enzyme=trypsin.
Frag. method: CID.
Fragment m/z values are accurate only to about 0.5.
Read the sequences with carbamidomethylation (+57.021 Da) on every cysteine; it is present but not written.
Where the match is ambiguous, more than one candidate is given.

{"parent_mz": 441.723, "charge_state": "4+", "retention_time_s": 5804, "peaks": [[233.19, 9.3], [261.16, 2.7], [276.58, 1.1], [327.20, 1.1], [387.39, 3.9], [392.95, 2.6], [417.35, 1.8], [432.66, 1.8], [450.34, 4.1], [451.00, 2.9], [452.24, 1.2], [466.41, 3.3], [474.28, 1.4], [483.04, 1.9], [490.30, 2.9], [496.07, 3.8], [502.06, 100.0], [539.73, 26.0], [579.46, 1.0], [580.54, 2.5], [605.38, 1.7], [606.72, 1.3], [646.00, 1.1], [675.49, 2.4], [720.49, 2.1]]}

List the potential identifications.
FIGPHLEHLDMFGDK[Label:13C(6)15N(2)] (confidence 0.99)

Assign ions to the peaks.
675.49 [y11++] | 502.06 [y13+++] | 539.73 [y14+++] | 261.16 [b2] | 466.41 [b8++] | 580.54 [b10++] | 233.19 [a2]

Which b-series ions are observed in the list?
b2, b8 and b10.

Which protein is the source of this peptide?
Pyruvate carboxylase (pycA, A0A0H3JRU9), residues 105 to 119.

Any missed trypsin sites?
Missed cleavages: none.